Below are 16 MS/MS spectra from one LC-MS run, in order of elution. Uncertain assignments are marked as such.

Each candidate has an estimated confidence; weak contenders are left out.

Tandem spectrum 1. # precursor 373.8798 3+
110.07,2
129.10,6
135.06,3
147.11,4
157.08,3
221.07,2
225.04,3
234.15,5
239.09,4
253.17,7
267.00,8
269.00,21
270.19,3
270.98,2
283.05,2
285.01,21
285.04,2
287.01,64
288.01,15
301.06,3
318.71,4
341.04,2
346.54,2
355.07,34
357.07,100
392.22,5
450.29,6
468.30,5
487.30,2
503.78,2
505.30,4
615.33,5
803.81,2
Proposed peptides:
  IRPTM[Oxidation]IGTSK | strong
Formula: C47H86N14O15S; Theoretical neutral mass: 1118.6118 Da; Mass error: +5.2 ppm; Peptide ends: one end was not made by the enzyme
Ion assignments: y1-H2O at 129.10, y1 at 147.11, y2 at 234.15, b2-NH3 at 253.17, b2 at 270.19, y4 at 392.22, b4-H2O at 450.29, b4 at 468.30, y9^2+ at 503.78, y5 at 505.30, b5 at 615.33

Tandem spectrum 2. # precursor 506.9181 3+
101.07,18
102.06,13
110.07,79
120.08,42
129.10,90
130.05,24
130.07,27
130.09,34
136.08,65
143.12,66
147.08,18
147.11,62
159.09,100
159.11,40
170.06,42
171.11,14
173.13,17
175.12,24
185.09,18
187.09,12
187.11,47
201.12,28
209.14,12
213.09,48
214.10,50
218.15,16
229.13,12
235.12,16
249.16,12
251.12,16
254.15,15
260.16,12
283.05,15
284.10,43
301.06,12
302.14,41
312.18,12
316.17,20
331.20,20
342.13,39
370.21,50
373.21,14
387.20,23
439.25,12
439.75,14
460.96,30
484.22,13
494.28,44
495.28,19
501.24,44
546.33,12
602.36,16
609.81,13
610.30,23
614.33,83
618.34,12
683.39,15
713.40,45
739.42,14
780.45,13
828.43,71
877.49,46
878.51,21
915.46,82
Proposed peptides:
  WNPDEPSAKPHLQ | strong
Formula: C68H99N19O21; Theoretical neutral mass: 1517.7263 Da; Mass error: +4.1 ppm; Peptide ends: one end was not made by the enzyme
Ion assignments: imm(Q) at 101.07, imm(E) at 102.06, imm(H) at 110.07, y1-NH3 at 130.05, y1 at 147.08, imm(W) at 159.09, y2 at 260.16, b2-NH3 at 284.10, int PDE at 342.13, y8^2+ at 439.25, y8^2+ isotope at 439.75, y4 at 494.28, precursor-NH3^3+ at 501.24, y11^2+ at 609.81, int PSAKPH at 618.34, y7 at 780.45, y8 at 877.49

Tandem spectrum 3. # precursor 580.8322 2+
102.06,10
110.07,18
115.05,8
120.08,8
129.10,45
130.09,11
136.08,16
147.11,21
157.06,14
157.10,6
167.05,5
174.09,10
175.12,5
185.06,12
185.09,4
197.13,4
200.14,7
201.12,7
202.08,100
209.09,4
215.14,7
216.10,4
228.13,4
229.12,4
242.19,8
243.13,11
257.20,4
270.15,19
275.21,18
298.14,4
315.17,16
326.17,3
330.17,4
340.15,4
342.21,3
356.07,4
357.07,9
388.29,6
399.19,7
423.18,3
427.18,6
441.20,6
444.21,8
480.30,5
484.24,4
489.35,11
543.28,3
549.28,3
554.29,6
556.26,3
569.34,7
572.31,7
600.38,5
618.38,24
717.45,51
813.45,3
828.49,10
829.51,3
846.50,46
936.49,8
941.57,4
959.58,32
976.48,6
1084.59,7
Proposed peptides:
  SNLEVETLKK | very strong
Formula: C50H89N13O18; Theoretical neutral mass: 1159.6449 Da; Mass error: +4.3 ppm; Peptide ends: one end was not made by the enzyme
Ion assignments: imm(E) at 102.06, y1-H2O at 129.10, y1-NH3 at 130.09, y1 at 147.11, a2 at 174.09, b2-NH3 at 185.06, int TL-H2O at 197.13, int NL-CO at 200.14, int EV-CO at 201.12, b2 at 202.08, int TL at 215.14, int NL at 228.13, int EV at 229.12, int LK at 242.19, int LE at 243.13, y2-H2O at 257.20, y2 at 275.21, b3-NH3 at 298.14, b3 at 315.17, int VET at 330.17, y3 at 388.29, b4-NH3 at 427.18, b4 at 444.21, y8^2+ at 480.30, y4 at 489.35, b5 at 543.28, precursor-NH3^2+ at 572.31, y5-H2O at 600.38, y5 at 618.38, y6 at 717.45, y7-H2O at 828.49, y7 at 846.50, y8-H2O at 941.57, y8 at 959.58

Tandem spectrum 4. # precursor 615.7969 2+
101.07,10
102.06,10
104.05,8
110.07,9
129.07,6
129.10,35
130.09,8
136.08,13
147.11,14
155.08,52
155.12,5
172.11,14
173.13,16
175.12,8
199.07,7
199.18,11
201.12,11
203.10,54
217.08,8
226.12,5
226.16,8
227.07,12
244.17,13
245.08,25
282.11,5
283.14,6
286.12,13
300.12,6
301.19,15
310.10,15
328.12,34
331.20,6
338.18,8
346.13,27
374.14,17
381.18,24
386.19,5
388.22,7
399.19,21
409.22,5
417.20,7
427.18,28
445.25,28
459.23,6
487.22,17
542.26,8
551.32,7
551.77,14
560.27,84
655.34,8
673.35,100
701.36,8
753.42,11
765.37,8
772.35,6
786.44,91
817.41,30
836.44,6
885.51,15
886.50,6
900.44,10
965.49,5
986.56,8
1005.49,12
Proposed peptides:
  GAPGMPEM[Oxidation]LKPS | weak
Ion assignments: a2 at 101.07, imm(E) at 102.06, imm(M) at 104.05, b2 at 129.07, y2 at 203.10, b3 at 226.12, b4 at 283.14, y3 at 331.20, y7^2+ at 409.22, y10^2+ at 551.77, y7-CH4SO at 753.42, y7 at 817.41, y9 at 1005.49

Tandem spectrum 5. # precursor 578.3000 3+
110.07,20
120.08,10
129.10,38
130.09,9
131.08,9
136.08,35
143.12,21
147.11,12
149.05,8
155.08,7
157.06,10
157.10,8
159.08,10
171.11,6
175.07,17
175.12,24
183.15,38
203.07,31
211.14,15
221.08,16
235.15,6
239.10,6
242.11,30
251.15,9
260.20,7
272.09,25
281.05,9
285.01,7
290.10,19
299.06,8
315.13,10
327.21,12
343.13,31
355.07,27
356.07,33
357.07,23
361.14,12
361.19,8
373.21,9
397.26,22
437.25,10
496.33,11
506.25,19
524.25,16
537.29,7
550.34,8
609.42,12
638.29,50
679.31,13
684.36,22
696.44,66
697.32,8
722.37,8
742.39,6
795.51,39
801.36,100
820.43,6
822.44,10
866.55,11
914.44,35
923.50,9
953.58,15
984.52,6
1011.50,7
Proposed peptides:
  HLDETTITN[Deamidated]AVDFKK | moderate
Ion assignments: imm(H) at 110.07, imm(F) at 120.08, y1-H2O at 129.10, y1-NH3 at 130.09, y1 at 147.11, b2 at 251.15, b6-H2O at 679.31, y12^2+ at 684.36, b6 at 697.32, y7 at 822.44, y8 at 923.50

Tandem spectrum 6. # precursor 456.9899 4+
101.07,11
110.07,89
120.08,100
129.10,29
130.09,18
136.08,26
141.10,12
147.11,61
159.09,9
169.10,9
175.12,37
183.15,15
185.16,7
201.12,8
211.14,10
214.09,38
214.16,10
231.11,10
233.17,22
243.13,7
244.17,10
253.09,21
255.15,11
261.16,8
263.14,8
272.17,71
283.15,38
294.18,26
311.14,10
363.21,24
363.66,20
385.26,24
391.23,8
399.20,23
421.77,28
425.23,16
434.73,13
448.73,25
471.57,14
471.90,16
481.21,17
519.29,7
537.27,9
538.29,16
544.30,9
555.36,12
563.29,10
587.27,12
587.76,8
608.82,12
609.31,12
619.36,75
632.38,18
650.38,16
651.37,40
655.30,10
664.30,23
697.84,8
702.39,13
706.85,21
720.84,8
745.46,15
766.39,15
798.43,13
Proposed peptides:
  HDLDKEINLGPGILPR with a calcium ion in place of two protons (+37.947 Da); the site is not settled | strong
Ion assignments: imm(H) at 110.07, y1 at 175.12, b2 at 253.09, y2-NH3 at 255.15, y2 at 272.17, y3 at 385.26, b4 at 481.21, y5 at 555.36, y15^3+ at 563.29, b10^2+ at 587.27, y11^2+ at 608.82, b12-H2O^2+ at 655.30, b12^2+ at 664.30, b13^2+ at 720.84

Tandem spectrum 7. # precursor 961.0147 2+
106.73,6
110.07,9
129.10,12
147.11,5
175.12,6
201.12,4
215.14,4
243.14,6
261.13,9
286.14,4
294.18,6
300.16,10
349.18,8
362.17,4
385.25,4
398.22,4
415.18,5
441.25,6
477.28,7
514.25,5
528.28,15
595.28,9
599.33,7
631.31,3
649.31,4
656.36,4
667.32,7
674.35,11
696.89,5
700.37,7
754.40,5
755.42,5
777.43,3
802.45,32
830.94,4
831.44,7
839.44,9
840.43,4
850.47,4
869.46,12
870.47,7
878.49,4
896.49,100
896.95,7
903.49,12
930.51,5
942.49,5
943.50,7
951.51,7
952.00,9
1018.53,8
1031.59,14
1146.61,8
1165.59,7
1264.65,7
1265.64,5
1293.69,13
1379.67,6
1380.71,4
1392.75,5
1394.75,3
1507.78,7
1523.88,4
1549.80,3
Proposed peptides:
  LEGIDVFDTKPLDSSRK isolated at M+1 | very strong
Formula: C84H138N22O29; Theoretical neutral mass: 1919.0000 Da
Ion assignments: y1-H2O at 129.10, y1 at 147.11, a2 at 215.14, b2 at 243.14, int GID at 286.14, b3 at 300.16, int DVF at 362.17, int EGID at 415.18, y4 at 477.28, b5 at 528.28, b12-NH3^2+ at 656.36, y12^2+ at 696.89, y13^2+ at 754.40, y7 at 802.45, y15-NH3^2+ at 830.94, y15-NH3^2+ isotope at 831.44, y15^2+ at 839.44, precursor-H2O^2+ at 951.51, precursor-NH3^2+ at 952.00, y9 at 1031.59, y10 at 1146.61, y11 at 1293.69, y12 at 1392.75, y13 at 1507.78

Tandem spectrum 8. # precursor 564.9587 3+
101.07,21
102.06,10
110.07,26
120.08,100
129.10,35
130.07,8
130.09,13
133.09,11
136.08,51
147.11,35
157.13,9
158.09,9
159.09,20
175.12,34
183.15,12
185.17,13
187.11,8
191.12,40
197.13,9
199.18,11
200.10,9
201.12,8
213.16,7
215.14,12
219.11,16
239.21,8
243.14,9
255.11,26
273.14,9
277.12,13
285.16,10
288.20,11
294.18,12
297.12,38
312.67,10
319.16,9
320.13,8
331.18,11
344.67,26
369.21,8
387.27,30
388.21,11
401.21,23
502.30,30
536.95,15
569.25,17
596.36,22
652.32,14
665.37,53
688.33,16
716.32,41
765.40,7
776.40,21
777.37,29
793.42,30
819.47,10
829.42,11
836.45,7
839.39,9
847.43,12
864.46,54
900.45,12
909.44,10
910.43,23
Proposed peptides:
  GGIHGM[Oxidation]FLAQYDVLR | very strong
Formula: C76H117N21O21S; Theoretical neutral mass: 1691.8454 Da; Mass error: +5.3 ppm; Peptide ends: one end was not made by the enzyme
Ion assignments: imm(Q) at 101.07, imm(H) at 110.07, imm(F) at 120.08, imm(Y) at 136.08, y1-NH3 at 158.09, y1 at 175.12, int VL-CO at 185.17, int AQ at 200.10, int VL at 213.16, y2 at 288.20, y3 at 387.27, y6-H2O^2+ at 388.21, y4 at 502.30, b6 at 569.25, b7-CH4SO at 652.32, y5 at 665.37, a7 at 688.33, b7 at 716.32, y6-NH3 at 776.40, y6 at 793.42, b9-CH4SO at 836.45, y7-NH3 at 847.43, y7 at 864.46, b9 at 900.45

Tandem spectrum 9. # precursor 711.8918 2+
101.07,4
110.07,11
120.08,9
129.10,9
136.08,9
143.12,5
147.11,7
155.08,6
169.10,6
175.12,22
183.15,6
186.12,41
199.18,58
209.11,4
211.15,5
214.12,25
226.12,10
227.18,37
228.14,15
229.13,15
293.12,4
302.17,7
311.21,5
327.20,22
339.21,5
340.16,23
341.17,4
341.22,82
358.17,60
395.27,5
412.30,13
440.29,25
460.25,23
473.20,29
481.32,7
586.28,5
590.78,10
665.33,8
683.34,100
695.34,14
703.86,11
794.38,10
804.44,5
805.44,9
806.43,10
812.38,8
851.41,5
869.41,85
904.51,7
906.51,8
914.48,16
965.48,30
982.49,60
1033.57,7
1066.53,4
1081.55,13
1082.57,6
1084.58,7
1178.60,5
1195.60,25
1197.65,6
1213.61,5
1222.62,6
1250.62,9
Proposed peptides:
  PGALGLPEKEFHK | very weak
  TRVRMFLENTR | very weak
Another sequence also explains some of the peaks.
Ion assignments for the leading candidate: imm(H) at 110.07, imm(F) at 120.08, y1-H2O at 129.10, y1 at 147.11, b2 at 155.08, b3 at 226.12, a4 at 311.21, b4 at 339.21, y7 at 914.48, y9 at 1084.58

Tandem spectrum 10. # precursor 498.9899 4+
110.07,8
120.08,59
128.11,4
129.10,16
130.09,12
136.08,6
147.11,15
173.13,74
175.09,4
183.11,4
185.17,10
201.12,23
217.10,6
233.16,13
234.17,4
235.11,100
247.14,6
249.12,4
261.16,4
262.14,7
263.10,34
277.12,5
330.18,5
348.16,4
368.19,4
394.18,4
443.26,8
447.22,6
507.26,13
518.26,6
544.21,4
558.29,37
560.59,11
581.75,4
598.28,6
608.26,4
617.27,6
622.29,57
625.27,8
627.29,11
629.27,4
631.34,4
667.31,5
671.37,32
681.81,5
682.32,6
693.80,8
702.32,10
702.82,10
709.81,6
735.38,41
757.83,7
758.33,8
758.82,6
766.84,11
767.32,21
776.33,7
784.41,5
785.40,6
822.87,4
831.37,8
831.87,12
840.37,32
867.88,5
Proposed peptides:
  ISIFEAVHGSAPDIAGQDK, carrying a calcium ion in place of two protons (+37.947 Da) at an undetermined site | strong
Ion assignments: imm(H) at 110.07, imm(F) at 120.08, y1-H2O at 129.10, y1-NH3 at 130.09, y1 at 147.11, a2 at 173.13, b2-H2O at 183.11, b2 at 201.12, int IF-CO at 233.16, int FE-CO at 249.12, int IF at 261.16, y2 at 262.14, int FE at 277.12, int FEA at 348.16, b4-H2O at 443.26, y4 at 447.22, y5 at 518.26, y16^3+ at 560.59, y17^3+ at 598.28, y12-H2O^2+ at 608.26, y12^2+ at 617.27, y18^3+ at 627.29, y6 at 631.34, b13^2+ at 681.81, b13^2+ isotope at 682.32, y14-NH3^2+ at 693.80, y14^2+ at 702.32, y15-H2O^2+ at 757.83, y15-NH3^2+ at 758.33, y15^2+ at 766.84, y16-H2O^2+ at 831.37, y16-NH3^2+ at 831.87, y16^2+ at 840.37

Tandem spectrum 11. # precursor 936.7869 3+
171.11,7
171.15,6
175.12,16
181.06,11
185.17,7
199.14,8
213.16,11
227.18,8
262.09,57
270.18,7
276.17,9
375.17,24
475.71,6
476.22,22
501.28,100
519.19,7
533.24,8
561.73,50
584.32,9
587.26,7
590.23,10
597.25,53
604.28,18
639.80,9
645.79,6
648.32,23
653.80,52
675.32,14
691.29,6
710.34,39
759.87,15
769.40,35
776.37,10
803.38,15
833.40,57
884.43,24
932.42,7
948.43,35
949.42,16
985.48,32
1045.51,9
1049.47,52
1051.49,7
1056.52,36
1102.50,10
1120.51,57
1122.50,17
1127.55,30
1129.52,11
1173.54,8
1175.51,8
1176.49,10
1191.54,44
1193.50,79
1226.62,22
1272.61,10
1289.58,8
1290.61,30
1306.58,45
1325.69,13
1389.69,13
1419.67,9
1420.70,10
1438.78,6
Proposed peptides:
  NMITGAAQM[Dioxidation]DGAIIVVAATDGQM[Oxidation]PQTR | weak
  NM[Dioxidation]ITGAAQMDGAIIVVAATDGQM[Oxidation]PQTR | very weak
Too few site-determining ions to place the modification firmly.
Ion assignments for the leading candidate: int VA at 171.11, int VV-CO at 171.15, y1 at 175.12, int IV-CO at 185.17, int VV at 199.14, int IV at 213.16, int II at 227.18, int VVA at 270.18, y2 at 276.17, y4 at 501.28, y5-CH4SO at 584.32, y11-H2O^2+ at 587.26, y5 at 648.32, y7-CH4SO at 769.40, y6 at 776.37, y7 at 833.40, y8-CH4SO at 884.43, y8 at 948.43, y9-CH4SO at 985.48, y9 at 1049.47, y10-CH4SO at 1056.52, y10-H2O at 1102.50, y10 at 1120.51, y11-CH4SO at 1127.55, y11-H2O at 1173.54, y11 at 1191.54, b12 at 1193.50, y12-CH4SO at 1226.62, y12-H2O at 1272.61, y12 at 1290.61, b13 at 1306.58, y13-CH4SO at 1325.69, y13 at 1389.69, b14 at 1419.67, y14-CH4SO at 1438.78

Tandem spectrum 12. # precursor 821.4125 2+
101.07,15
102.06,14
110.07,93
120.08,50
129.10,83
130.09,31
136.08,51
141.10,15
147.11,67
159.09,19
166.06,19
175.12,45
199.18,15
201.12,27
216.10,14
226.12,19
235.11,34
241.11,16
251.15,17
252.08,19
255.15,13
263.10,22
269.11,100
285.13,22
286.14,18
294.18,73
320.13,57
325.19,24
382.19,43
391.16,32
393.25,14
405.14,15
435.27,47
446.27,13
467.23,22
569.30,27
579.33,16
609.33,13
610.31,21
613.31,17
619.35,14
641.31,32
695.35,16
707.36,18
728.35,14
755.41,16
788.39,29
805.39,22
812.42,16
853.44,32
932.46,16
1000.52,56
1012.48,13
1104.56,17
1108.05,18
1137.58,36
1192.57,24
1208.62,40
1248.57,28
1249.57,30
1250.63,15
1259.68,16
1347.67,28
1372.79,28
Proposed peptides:
  DFGALHFTGSTNVFK isolated at M+1 | very strong
Formula: C76H109N19O22; Theoretical neutral mass: 1639.7995 Da
Ion assignments: imm(H) at 110.07, imm(F) at 120.08, y1-H2O at 129.10, y1-NH3 at 130.09, y1 at 147.11, a2 at 235.11, b2 at 263.10, y2 at 294.18, b3 at 320.13, b4 at 391.16, y3 at 393.25, y10^2+ at 569.30, a6 at 613.31, b6 at 641.31, y8 at 853.44, y9 at 1000.52, y10 at 1137.58, b12 at 1248.57, b12 isotope at 1249.57

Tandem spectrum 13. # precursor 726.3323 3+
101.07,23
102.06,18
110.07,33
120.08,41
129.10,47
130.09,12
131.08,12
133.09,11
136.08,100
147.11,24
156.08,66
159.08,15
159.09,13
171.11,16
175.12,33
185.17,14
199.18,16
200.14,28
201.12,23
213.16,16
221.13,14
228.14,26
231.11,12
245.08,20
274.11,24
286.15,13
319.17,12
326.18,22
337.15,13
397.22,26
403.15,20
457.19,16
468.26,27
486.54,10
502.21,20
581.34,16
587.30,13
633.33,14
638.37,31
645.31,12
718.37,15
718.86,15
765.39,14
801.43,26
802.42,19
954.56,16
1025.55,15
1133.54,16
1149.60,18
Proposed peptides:
  SADEVINMANDSEYGLAAGIH | very strong
Formula: C91H141N25O35S; Theoretical neutral mass: 2175.9743 Da; Mass error: +0.4 ppm; Peptide ends: one end was not made by the enzyme
Ion assignments: imm(E) at 102.06, imm(H) at 110.07, a2 at 131.08, imm(Y) at 136.08, y1 at 156.08, b2 at 159.08, int GL at 171.11, int VI-CO at 185.17, int IN-CO at 200.14, int VI at 213.16, int IN at 228.14, int DE at 245.08, b3 at 274.11, y3 at 326.18, y4 at 397.22, b4 at 403.15, y5 at 468.26, b5 at 502.21, y6 at 581.34, y7 at 638.37, y8 at 801.43

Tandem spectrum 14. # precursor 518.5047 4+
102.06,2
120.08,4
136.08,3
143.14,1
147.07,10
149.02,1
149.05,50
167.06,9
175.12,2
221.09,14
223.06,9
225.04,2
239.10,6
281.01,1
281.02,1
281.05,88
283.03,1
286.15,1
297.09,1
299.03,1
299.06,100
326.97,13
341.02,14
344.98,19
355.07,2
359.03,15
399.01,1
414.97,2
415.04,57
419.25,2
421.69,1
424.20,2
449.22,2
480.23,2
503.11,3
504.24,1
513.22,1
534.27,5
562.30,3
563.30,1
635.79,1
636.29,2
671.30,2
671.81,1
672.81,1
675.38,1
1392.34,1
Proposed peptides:
  REYLLEELGEAPVDLMR and a calcium ion in place of two protons (+37.947 Da), position not fixed by the fragments | weak
Ion assignments: imm(E) at 102.06, imm(Y) at 136.08, y1 at 175.12, b2 at 286.15, y3 at 419.25, b6^2+ at 421.69, b3 at 449.22, y4 at 534.27, b4 at 562.30, b10^2+ at 635.79, b10^2+ isotope at 636.29, b11^2+ at 671.30, b5 at 675.38

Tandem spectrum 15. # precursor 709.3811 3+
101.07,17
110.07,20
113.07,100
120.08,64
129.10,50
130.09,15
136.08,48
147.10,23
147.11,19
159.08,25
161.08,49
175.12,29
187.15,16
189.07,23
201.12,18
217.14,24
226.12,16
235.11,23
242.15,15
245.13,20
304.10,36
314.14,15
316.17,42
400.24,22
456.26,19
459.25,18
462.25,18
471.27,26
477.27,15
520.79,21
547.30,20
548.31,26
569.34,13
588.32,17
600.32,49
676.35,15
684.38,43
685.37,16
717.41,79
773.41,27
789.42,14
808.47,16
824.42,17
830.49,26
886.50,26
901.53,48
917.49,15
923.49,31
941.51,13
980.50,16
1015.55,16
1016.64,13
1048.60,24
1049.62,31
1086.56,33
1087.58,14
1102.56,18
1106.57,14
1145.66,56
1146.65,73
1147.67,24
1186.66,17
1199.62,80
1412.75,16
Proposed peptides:
  RAIDLN[Deamidated]KEVYDFLASATAK | very strong
Formula: C95H152N24O31; Theoretical neutral mass: 2125.1055 Da; Mass error: +7.5 ppm
Ion assignments: imm(F) at 120.08, y1-H2O at 129.10, y1-NH3 at 130.09, imm(Y) at 136.08, y1 at 147.11, y2-NH3 at 201.12, b4 at 456.26, y9^2+ at 462.25, b8^2+ at 471.27, y5 at 477.27, b9^2+ at 520.79, y6 at 548.31, b5 at 569.34, b6 at 684.38, y8 at 808.47, y9 at 923.49, b8 at 941.51, y10 at 1086.56

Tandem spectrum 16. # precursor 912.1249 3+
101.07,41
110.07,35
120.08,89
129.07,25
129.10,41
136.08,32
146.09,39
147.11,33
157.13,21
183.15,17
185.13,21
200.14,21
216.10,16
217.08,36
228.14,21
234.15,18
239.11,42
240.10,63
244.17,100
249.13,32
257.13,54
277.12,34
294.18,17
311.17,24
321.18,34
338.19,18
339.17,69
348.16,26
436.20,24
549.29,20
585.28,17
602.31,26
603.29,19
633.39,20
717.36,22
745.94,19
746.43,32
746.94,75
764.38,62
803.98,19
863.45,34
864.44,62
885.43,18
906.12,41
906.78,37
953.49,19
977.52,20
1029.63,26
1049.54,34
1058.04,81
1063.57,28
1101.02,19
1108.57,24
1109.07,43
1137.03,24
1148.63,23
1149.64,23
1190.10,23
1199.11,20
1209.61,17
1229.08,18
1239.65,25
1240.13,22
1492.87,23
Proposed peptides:
  QQVYTPLTQIDFSQSLVSQLDSSK and a sodium ion in place of a proton (+21.982 Da), position not fixed by the fragments | strong
Ion assignments: a1 at 101.07, imm(F) at 120.08, y1-H2O at 129.10, imm(Y) at 136.08, y1 at 147.11, int QV-CO at 200.14, int SQ at 216.10, int QV at 228.14, y2 at 234.15, b2-H2O at 239.11, b2-NH3 at 240.10, b2 at 257.13, y3 at 321.18, b3-H2O at 338.19, b3-NH3 at 339.17, y4 at 436.20, y5 at 549.29, b5-NH3 at 603.29, b6 at 717.36, y7 at 764.38, y8 at 863.45, precursor-H2O^3+ at 906.12, y19-NH3^2+ at 1049.54, y19^2+ at 1058.04, y10 at 1063.57, y20^2+ at 1108.57, y20^2+ isotope at 1109.07, y21^2+ at 1190.10, y22^2+ at 1239.65

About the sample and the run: The biological material was derived from Saccharomyces cerevisiae. The sample: material: mitochondria; genotype: fmp40 deletion; method: Orbitrap Exploris 480, DDA positive mode. Proteins were cut into peptides with trypsin. Note that fragmentation was by HCD.